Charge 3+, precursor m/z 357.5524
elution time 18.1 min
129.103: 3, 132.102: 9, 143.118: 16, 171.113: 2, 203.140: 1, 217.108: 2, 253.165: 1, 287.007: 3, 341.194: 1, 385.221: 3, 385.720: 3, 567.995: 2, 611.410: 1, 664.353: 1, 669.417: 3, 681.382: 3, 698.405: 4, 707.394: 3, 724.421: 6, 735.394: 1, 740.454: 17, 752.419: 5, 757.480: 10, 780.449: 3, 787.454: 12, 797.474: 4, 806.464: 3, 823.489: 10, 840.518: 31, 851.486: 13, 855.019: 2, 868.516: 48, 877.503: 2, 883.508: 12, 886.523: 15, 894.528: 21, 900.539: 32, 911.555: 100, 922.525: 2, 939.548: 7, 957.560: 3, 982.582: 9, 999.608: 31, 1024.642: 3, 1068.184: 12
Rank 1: AVKRREQAL [99%]
Modified residues: none
Molecular formula: C45H83N17O13
Precursor error: -0.2 ppm
Matched intensity: 70%
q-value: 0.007
Species: Homo sapiens
Measured neutral mass: 1069.635 Da
Residues the ladder does not order: K3-R5
Assignments: 132.102 -> y1; 203.140 -> y2; 900.539 -> y7; 999.608 -> y8; 171.113 -> b2; 611.410 -> b5; 740.454 -> b6; 868.516 -> b7; 939.548 -> b8; 883.508 -> y7-NH3; 982.582 -> y8-NH3; 851.486 -> b7-NH3; 922.525 -> b8-NH3; 143.118 -> a2; 840.518 -> a7; 911.555 -> a8

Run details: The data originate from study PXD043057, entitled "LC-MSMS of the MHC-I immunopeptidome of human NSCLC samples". Organism: Homo sapiens. The sample: material: lung tumor tissue; clinical group: non-small cell lung carcinoma; extract: MHC class I immunoprecipitation (W6/32), eluted peptides. The spectra come from peptides that were not subjected to protease digestion. Instrument for these spectra: orbitrap.